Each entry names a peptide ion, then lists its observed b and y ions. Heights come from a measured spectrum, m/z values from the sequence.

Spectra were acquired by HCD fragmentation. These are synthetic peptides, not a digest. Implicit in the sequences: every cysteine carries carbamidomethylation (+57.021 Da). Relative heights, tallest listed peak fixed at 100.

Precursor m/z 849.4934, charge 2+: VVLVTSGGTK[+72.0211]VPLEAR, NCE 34
175.1190 21 y1
199.1441 79 b2
246.1561 26 y2
312.2282 67 b3
375.1987 3 y3
411.2966 9 b4
488.2827 2 y4
512.3442 2 b5
585.3355 88 y5
684.4039 22 y6
884.5200 14 y7
985.5677 12 y8
1042.5891 20 y9
1099.6106 50 y10
1186.6426 61 y11
1287.6903 100 y12
1386.7587 24 y13
1499.8428 12 y14

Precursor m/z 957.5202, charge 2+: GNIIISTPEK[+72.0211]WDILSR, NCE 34
172.0717 42 b2
175.1190 10 y1
262.1510 10 y2
285.1557 82 b3
375.2350 8 y3
398.2398 30 b4
488.3191 22 y4
511.3239 4 b5
603.3461 6 y5
608.3220 9 y9++
658.8459 2 y10++
789.4254 9 y6
989.5414 12 y7
1118.5841 4 y8
1215.6368 100 y9
1316.6844 19 y10
1403.7166 81 y11
1516.8005 49 y12
1629.8846 10 y13

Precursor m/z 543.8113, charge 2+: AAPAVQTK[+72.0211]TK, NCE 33
143.0815 5 b2
147.1128 4 y1
240.1343 4 b3
248.1605 5 y2
311.1714 3 b4
388.7292 1 y6++
410.2398 1 b5
424.2478 1 y7++
448.2766 6 y3
472.7742 100 y8++
508.2928 2 y9++
538.2984 1 b6
549.3243 17 y4
677.3828 25 y5
776.4512 43 y6
847.4883 35 y7
944.5411 18 y8
1015.5782 1 y9

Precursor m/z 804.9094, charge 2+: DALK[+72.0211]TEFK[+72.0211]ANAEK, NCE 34
147.1128 19 y1
187.0713 32 b2
276.1554 11 y2
300.1554 24 b3
347.1925 10 y3
461.2354 33 y4
500.2715 10 b4
532.2725 43 y5
574.7953 11 b9++
667.3353 15 b11++
732.3887 33 y6
879.4570 35 y7
1008.4996 38 y8
1109.5474 100 y9
1148.5834 19 b9
1309.6635 23 y10

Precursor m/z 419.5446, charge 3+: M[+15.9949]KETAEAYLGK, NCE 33
147.1128 25 y1
204.1343 100 y2
240.6445 5 y4++
253.6176 1 b4++
276.1376 12 b2
289.1361 1 b5++
317.2183 71 y3
405.1802 11 b3
480.2816 39 y4
506.2279 19 b4
551.3188 39 y5
577.2650 18 b5
680.3614 18 y6
706.3076 8 b6
751.3985 2 y7
777.3447 2 b7

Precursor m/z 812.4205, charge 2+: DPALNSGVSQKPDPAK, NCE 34
147.1128 21 y1
213.0870 30 b2
218.1499 12 y2
284.1241 100 b3
315.2027 69 y3
397.2082 15 b4
511.2511 7 b5
527.2824 41 y5
598.2831 10 b6
655.3774 11 y6
670.8621 7 y13++
754.9070 12 y15++
870.4680 26 y8
1026.5579 22 y10
1113.5898 33 y11
1227.6328 54 y12
1340.7168 13 y13

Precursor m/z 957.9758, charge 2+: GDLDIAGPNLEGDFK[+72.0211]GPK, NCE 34
147.1128 9 y1
173.0557 10 b2
244.1656 14 y2
286.1397 31 b3
301.1870 32 y3
401.1667 77 b4
501.3031 25 y4
514.2507 11 b5
585.2878 8 b6
637.3248 11 y11++
642.3093 5 b7
648.3715 44 y5
763.3985 8 y6
820.4199 67 y7
949.4625 56 y8
1062.5466 23 y9
1176.5895 13 y10
1273.6423 62 y11
1330.6637 100 y12
1401.7009 66 y13
1514.7849 5 y14

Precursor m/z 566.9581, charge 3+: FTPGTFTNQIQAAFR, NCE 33
175.1190 12 y1
197.1159 1 y3++
249.1234 18 b2
322.1874 8 y2
393.2245 17 y3
403.1976 11 b4
464.2616 43 y4
504.2453 6 b5
592.3202 100 y5
651.3137 2 b6
705.4042 34 y6
725.8755 5 y13++
833.4628 12 y7
866.4043 1 b8
947.5057 10 y8
994.4629 3 b9
1048.5535 11 y9
1195.6218 3 y10
1296.6696 2 y11
1353.6909 2 y12

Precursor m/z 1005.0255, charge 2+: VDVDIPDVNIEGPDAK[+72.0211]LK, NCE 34
147.1128 15 y1
215.1026 54 b2
260.1969 6 y2
314.1711 12 b3
429.1980 57 b4
460.3130 7 y3
531.3501 16 y4
542.2820 6 b5
734.3881 5 y13++
743.4298 16 y6
800.4512 45 y7
929.4938 29 y8
1042.5779 10 y9
1156.6208 24 y10
1255.6892 10 y11
1370.7162 7 y12
1467.7689 100 y13

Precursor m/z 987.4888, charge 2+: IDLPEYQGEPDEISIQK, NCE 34
147.1128 27 y1
229.1183 38 b2
275.1714 24 y2
342.2024 9 b3
388.2554 15 y3
475.2875 62 y4
568.2977 4 b5
588.3715 19 y5
717.4141 19 y6
816.8912 27 y14++
832.4411 5 y7
929.4938 100 y8
1058.5364 9 y9
1115.5579 71 y10
1243.6165 16 y11
1406.6798 27 y12
1535.7224 5 y13
1632.7751 11 y14

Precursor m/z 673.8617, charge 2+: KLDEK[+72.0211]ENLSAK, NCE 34
147.1128 38 y1
218.1499 31 y2
242.1863 12 b2
305.1819 42 y3
343.6896 2 b5++
357.2133 17 b3
408.2109 2 b6++
418.2660 13 y4
465.2324 4 b7++
486.2558 8 b4
521.7744 7 b8++
532.3090 21 y5
565.2904 4 b9++
661.3515 21 y6
686.3719 8 b5
815.4146 14 b6
861.4677 25 y7
929.4575 26 b7
990.5102 26 y8
1042.5415 16 b8
1105.5371 100 y9
1129.5735 14 b9
1200.6107 13 b10
1218.6212 61 y10